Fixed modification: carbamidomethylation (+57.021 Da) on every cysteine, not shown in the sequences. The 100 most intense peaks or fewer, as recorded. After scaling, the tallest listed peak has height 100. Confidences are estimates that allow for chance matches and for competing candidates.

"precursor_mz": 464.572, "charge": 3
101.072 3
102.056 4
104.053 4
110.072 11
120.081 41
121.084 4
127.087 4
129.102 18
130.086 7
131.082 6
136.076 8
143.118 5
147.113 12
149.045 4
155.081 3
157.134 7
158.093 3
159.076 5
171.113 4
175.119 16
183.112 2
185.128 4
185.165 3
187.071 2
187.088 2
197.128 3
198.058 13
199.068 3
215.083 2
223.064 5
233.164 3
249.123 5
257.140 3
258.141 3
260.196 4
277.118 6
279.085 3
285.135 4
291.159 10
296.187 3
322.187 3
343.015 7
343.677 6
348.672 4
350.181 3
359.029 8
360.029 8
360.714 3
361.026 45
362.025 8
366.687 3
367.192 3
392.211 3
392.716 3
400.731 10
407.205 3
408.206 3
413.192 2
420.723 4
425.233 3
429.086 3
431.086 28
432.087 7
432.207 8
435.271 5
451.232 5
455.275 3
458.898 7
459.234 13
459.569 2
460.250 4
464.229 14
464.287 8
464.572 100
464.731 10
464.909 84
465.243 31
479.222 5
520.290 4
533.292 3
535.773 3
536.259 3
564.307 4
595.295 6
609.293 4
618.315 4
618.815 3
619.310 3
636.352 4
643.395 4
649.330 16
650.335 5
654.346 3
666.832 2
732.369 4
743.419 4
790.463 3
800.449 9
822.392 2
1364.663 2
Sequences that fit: {"RRQEEEELFR": "secure"}
PTMs: none | Formula: C58H94N20O20 | Calculated monoisotopic mass: 1390.6953 Da | Share of listed intensity explained: 41% | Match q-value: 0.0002 | Protein: GRB10-interacting GYF protein 1 (Gigyf1, Q99MR1) | Neutral mass: 1390.694 Da | Stretches of unproven order: R2-E4
Interpreted peaks: p+++ at 464.572; p+++ iso1 at 464.909; imm. F at 120.081; p+++ iso2 at 465.243; y1+ at 175.119; p-NH3+++ at 458.898; b7++ at 479.222; y3+ at 435.271; imm. E at 102.056; imm. F iso1 at 121.084; y4+ at 564.307; y9++ at 618.315; b9++ at 609.293; y9++ iso1 at 618.815; b8++ at 535.773; b2-NH3+ at 296.187; imm. Q at 101.072; y2+ at 322.187; b5++ at 350.181; y1-NH3+ at 158.093; y6+ at 822.392

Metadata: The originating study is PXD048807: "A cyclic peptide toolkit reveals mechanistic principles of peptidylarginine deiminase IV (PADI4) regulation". Species sampled: Mus musculus. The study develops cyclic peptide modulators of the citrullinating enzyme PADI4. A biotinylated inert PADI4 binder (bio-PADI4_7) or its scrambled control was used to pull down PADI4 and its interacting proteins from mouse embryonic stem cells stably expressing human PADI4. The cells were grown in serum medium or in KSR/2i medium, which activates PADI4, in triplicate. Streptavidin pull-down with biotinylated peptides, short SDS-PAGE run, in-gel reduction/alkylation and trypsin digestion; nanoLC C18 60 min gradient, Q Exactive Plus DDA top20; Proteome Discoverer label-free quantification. Digestion of the proteins employed trypsin. Fragmentation technique: HCD.